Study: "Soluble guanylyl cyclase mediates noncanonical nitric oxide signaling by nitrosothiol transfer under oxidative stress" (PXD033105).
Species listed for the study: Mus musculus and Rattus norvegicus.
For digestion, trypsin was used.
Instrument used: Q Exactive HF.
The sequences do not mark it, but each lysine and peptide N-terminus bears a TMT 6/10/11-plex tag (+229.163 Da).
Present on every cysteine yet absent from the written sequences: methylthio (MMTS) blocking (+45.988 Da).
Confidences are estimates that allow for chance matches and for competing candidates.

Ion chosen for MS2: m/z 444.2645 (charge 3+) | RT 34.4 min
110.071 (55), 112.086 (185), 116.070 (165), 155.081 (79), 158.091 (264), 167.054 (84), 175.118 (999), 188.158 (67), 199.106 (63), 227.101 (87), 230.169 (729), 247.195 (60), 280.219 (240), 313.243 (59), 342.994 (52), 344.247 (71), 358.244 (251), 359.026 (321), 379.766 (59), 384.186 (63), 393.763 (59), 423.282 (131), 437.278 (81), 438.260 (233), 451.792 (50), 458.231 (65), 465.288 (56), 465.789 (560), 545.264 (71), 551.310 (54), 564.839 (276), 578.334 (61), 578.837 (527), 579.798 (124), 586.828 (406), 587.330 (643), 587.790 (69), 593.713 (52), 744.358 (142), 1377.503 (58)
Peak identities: 112.086: immonium R-NH3, 155.081: int GP, 158.091: y1-NH3+, 175.118: y1+, 199.106: int PE-CO, 227.101: int PE, 230.169: whole tag, 358.244: b2++, 384.186: y3-NH3+, 393.763: b3++, 437.278: b4++, 438.260: prec-H2O+++, 458.231: y4+, 465.789: b5++, 545.264: y5+, 578.837: b7++, 744.358: y7+
Proposed peptide: KQASGPER (confidence 99%)
Modified residues: only the fixed ones | Chemical formula: C51[13C]8H101N15[15N]2O17 | Monoisotopic mass: 1329.7770 Da | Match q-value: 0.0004 | From protein: Alpha-crystallin B chain (Cryab, P23928) | Location: 150-157 | Organism: Rattus norvegicus